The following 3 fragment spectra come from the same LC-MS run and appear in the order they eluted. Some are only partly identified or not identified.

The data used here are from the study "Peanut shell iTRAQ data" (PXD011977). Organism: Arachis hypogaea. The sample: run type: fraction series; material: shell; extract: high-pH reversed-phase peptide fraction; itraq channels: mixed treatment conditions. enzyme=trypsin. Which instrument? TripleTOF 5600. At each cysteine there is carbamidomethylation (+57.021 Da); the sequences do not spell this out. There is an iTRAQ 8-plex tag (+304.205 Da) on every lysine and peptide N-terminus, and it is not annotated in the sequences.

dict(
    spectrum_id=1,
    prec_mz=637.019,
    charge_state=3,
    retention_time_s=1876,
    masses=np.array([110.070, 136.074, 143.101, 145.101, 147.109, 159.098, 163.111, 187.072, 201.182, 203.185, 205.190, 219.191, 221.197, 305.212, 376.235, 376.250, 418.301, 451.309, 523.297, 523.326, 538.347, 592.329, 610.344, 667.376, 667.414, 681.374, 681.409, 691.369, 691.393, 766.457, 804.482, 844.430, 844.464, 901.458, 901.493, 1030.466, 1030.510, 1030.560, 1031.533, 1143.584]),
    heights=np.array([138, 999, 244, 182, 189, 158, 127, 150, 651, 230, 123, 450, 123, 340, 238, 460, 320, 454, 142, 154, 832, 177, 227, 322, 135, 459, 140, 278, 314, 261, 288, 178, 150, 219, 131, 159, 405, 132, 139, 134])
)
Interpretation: AFSAYGEIVESK
How sure: fair, 70%
Alternatives: AFSSFGEIVESK [speculative, 25%]
Observed mass: 1908.035 Da
Annotated peaks (best match):
Imm-Y 136.074
intact tag 305.212
b1 376.250
y1 451.309
b2 523.326
y2 538.347
b3-H2O 592.329
b3 610.344
y3 667.376
b4 681.374
y4 766.457
b5 844.464
b6 901.458
b7 1030.510
b8 1143.584

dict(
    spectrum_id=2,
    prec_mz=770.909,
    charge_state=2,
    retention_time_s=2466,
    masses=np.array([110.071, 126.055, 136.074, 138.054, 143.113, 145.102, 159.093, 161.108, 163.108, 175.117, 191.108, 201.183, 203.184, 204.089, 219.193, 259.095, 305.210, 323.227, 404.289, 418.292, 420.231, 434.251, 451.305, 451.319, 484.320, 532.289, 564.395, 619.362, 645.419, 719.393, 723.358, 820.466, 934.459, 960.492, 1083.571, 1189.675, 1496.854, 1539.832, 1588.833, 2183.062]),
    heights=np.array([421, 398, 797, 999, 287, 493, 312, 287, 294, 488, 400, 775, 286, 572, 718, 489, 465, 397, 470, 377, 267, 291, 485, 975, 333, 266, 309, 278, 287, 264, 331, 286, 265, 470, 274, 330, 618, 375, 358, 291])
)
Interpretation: no confident match
Observed mass: 1539.803 Da

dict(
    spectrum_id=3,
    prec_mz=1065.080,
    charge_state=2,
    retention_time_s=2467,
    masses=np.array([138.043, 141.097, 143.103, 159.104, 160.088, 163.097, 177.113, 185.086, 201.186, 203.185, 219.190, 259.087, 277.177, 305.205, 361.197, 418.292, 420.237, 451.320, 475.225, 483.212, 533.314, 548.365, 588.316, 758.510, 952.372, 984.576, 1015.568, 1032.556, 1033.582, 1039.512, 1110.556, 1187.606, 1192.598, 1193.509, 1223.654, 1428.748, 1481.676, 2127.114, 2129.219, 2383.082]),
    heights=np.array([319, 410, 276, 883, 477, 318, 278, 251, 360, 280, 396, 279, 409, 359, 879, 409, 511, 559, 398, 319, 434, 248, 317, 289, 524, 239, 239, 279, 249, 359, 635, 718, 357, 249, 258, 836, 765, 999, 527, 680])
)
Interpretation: unidentified
Observed mass: 2128.145 Da